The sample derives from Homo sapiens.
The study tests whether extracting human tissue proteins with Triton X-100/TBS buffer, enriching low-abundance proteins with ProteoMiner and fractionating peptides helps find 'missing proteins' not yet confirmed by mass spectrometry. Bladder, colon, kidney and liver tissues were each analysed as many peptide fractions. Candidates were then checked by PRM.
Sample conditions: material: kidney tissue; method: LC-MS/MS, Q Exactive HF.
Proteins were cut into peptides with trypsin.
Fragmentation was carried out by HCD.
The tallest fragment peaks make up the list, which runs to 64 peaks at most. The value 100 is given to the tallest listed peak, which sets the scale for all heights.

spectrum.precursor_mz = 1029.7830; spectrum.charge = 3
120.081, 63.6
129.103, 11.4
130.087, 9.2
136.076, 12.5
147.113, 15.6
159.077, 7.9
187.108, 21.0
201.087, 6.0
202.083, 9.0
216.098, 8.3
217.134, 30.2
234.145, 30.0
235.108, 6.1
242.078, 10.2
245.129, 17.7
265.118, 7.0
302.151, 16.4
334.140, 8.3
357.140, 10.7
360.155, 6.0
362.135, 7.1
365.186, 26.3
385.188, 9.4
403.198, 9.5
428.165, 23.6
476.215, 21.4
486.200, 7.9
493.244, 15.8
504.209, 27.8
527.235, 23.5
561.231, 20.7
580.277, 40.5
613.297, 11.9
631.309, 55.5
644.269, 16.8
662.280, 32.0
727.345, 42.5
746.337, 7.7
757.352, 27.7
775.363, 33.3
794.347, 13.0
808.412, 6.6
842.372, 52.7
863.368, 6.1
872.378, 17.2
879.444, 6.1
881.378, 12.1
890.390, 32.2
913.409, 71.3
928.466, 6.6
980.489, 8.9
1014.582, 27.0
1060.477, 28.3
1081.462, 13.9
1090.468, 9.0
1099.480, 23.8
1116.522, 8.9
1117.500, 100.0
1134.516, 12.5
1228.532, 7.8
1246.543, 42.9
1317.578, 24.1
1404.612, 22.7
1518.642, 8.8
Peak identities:
y1: 147.113
y2: 234.145
y3: 365.186
y4: 493.244
y5: 580.277
y6: 727.345
y7: 842.372
y8: 913.409
y9: 1060.477
y10: 1117.500
y11: 1246.543
y12: 1317.578
y13: 1404.612
y14: 1518.642
y21(2+): 1099.480
b4: 357.140
b5: 504.209
b6: 561.231
b7: 662.280
b8: 775.363
b9: 890.390
b11: 1134.516
y1-H2O: 129.103
y1-NH3: 130.087
y4-NH3: 476.215
y11-H2O: 1228.532
y21-H2O(2+): 1090.468
b3-H2O: 242.078
b5-H2O: 486.200
b7-H2O: 644.269
b8-H2O: 757.352
b9-H2O: 872.378
int GT: 159.077
int AE: 201.087
int NS: 202.083
int SQ: 216.098
int PF-CO: 217.134
int SF: 235.108
int PF: 245.129
int PFG: 302.151
int EGF: 334.140
int DPF: 360.155
int PFGT: 403.198
int PFGTLD: 631.309
imm. F: 120.081
Rank 1: GSDPFGTLDPFGSGSFNSAEGFADFSQMSK
Confidence: 0.99
Close rivals: nothing close
Formula: C136H191N33O48S | Theoretical neutral mass: 3086.3240 Da | Explained intensity: 83% | Protein: Epidermal growth factor receptor substrate 15-like 1 (EPS15L1, Q9UBC2) | Residues: 720-749 | Neutral mass: 3086.327 Da | Residues the ladder does not order: G1-P4, P10-F11, G12-F16